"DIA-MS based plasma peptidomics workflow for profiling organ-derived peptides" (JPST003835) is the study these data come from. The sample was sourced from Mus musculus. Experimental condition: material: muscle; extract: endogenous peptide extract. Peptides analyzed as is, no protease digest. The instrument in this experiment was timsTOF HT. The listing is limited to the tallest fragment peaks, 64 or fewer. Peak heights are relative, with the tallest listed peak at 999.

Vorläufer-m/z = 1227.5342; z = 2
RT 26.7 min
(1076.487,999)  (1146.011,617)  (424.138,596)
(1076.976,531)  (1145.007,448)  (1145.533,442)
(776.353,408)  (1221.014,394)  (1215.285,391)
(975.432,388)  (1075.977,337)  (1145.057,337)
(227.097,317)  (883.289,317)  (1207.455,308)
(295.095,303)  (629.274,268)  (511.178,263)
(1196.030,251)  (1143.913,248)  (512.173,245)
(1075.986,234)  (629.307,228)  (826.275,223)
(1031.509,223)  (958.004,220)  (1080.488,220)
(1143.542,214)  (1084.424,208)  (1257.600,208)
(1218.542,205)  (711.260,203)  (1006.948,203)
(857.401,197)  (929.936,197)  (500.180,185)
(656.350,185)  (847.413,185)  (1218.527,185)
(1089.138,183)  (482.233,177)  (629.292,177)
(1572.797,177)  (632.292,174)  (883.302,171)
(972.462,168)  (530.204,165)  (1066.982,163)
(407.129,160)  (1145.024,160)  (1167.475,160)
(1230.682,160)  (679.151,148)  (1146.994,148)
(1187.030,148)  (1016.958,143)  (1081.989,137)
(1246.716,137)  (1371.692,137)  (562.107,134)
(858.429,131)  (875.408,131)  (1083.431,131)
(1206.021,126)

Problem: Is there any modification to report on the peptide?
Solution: Yes, report oxidation on M22.

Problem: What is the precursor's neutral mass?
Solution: Take the m/z, subtract 1.00728, multiply what remains by 2, and you get 2453.054 Da.

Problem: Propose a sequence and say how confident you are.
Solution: SSEPEVFVRPQDSIGDEASEEM(ox) (0.99)

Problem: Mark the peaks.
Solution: {"295.095": "y2", "424.138": "y3", "511.178": "y4", "530.204": "b5", "629.274": "b6", "711.260": "y6", "776.353": "b7", "826.275": "y7", "847.413": "a8", "857.401": "b8-H2O", "875.408": "b8", "883.302": "y8", "972.462": "b18^2", "1006.948": "b19-H2O^2", "1031.509": "b9", "1066.982": "y19-H2O^2", "1075.977": "y19^2", "1080.488": "b20^2", "1083.431": "y10", "1145.007": "b21^2", "1218.527": "parent-H2O^2"}